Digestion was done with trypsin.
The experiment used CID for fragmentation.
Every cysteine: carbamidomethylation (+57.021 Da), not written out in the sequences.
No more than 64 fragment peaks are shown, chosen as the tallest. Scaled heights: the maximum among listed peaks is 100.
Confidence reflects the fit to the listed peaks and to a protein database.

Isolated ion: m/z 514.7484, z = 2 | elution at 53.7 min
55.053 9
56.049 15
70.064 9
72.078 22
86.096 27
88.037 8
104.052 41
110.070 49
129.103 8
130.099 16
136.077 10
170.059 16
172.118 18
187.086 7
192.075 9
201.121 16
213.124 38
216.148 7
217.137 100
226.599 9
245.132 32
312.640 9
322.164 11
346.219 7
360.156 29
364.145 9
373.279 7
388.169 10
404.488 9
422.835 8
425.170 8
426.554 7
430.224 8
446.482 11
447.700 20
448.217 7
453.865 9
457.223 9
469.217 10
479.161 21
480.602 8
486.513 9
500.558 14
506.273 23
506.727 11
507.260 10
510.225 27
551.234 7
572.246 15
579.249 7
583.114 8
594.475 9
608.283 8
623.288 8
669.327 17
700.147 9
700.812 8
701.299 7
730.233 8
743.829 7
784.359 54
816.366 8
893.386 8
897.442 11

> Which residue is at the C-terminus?
Proline, symbol P.

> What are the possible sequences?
{"MLDYGVHPP": 0.99}

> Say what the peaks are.
* 217.137 = a2
* 784.359 = y7
* 110.070 = immonium H
* 104.052 = immonium M
* 213.124 = y2
* 245.132 = b2
* 360.156 = b3
* 86.096 = immonium L/I
* 506.273 = y5
* 72.078 = immonium V
* 669.327 = y6
* 897.442 = y8
* 136.077 = immonium Y
* 457.223 = b8^2
* 70.064 = immonium P
* 816.366 = b7
* 448.217 = b8-H2O^2

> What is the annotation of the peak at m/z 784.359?
You are looking at y7 at m/z 784.359, which corresponds to the last 7 residues (DYGVHPP), charge 1+.